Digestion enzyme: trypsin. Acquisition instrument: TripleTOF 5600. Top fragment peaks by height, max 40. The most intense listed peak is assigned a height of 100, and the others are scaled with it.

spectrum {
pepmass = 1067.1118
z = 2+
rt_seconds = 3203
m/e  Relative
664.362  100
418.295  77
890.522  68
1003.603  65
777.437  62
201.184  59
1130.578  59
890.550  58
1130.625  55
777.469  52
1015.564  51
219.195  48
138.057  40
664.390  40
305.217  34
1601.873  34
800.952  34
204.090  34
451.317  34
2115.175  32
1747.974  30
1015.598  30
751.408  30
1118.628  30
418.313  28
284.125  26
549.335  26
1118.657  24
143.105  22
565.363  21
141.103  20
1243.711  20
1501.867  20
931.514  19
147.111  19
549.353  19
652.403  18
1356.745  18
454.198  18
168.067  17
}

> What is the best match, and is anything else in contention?
(itraq8)-LMDILIN(deam)SLYSNK(itraq8) (99%)

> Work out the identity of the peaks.
451.32 is y1 | 565.36 is y2 | 652.40 is y3 | 1015.56 is y6 | 1130.58 is y7 | 1356.75 is y9 | 418.30 is b1 | 549.34 is b2 | 664.36 is b3 | 777.44 is b4 | 890.52 is b5 | 1003.60 is b6 | 1118.66 is b7